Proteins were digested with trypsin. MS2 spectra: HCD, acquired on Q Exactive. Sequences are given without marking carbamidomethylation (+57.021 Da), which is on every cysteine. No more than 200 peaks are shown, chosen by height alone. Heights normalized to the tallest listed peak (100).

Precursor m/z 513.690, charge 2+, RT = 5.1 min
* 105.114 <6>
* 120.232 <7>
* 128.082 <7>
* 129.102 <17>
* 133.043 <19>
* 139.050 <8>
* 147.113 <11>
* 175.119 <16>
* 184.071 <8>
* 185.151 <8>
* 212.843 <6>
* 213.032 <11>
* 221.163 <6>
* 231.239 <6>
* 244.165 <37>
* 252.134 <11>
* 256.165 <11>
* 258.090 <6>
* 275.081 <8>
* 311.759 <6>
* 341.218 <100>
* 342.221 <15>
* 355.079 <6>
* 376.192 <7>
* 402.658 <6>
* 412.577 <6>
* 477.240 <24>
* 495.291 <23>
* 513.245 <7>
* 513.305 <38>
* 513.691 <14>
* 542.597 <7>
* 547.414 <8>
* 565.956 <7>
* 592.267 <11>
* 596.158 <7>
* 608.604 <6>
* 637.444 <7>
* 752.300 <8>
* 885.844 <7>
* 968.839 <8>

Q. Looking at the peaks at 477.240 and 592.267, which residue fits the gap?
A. Measured gap 115.027 versus residue mass 115.027: a match to aspartate (D).

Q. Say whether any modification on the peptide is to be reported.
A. None.

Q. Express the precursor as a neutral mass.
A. 1025.365 Da, the result of (m/z minus 1.00728) times 2.

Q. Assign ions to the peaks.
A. 175.12 -> y1 +R; 376.19 -> y3 +SN; 477.24 -> y4 +T; 592.27 -> y5 +D; 752.30 -> y6 +C; 275.08 -> b2 +CN; 133.04 -> a1; 513.69 -> p++

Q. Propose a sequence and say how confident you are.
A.
#1 CNCDTSNR, probability 99%